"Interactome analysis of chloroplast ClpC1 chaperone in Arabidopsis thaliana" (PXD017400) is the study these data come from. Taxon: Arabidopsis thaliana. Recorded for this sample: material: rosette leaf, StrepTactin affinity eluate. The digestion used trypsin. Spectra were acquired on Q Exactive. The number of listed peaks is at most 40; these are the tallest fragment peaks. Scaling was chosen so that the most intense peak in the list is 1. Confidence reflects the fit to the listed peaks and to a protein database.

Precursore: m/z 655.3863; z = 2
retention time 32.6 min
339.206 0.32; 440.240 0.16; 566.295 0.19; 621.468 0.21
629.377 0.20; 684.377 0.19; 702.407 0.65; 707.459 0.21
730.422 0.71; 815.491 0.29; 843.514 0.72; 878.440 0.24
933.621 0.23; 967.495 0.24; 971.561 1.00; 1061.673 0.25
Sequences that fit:
- AGPLQLTQLVNR, probability 0.90
Chemical formula: C57H100N18O17 | Precursor error: +5.1 ppm | Bond coverage: 4 of 11 | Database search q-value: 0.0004 | Measured neutral mass: 1308.758 Da | Order not fixed by the main ion series: A1-L4, Q8-R12
Ions assigned: b4 = 339.21; y5 = 629.38; y6 = 730.42; y7 = 843.51; y8 = 971.56